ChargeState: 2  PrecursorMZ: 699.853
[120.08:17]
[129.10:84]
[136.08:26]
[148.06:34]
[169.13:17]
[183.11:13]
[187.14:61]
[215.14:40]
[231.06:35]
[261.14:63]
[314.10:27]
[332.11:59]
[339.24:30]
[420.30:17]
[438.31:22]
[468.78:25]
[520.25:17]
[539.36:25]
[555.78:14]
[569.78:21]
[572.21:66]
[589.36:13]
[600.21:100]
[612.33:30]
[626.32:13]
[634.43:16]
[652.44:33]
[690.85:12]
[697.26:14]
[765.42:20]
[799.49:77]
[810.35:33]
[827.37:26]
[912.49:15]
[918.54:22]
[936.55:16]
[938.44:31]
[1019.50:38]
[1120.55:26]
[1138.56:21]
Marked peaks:
ion	m/z
y1 +E	148.06
y2 +L	261.14
y5 +KVT	589.36
y7 +PL	799.49
y8 +H	936.55
y8^2+	468.78
b2 +DD	231.06
b3 +T	332.11
b5 +MH	600.21
b6 +P	697.26
b7 +L	810.35
b8 +K	938.44
b10 +VT	1138.56
b10^2+	569.78
b11^2+ +L	626.32
y8-18	918.54
b3-18	314.10
b9-18	1019.50
b10-18	1120.55
a5	572.21
parent-18^2+	690.85
internal TL-28	187.14
internal TL	215.14
internal PLK	339.24
internal PLKV	438.31
internal PLKVT	539.36
internal PLKVTL	652.44
Match: DDTMHPLKVTLE, 99%
Modified residues: none
Monoisotopic mass: 1397.6861 Da
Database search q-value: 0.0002
Protein: DnaJ homolog subfamily A member 2-like (LOC113501015, A0A7E5WAV9)
Location: 108-119
Precursor neutral mass: 1397.691 Da
Order taken from the database: V9-T10

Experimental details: The sample comes from Trichoplusia ni. Conditions of this sample: strain: High Five cells; material: purified recombinant human UBR4/KCMF1/CALM1 complex with copurified insect proteins; extract: HisTrap affinity and size-exclusion purification. The protease used was Asp-N. Instrument: Orbitrap Exploris 480; fragmentation: HCD.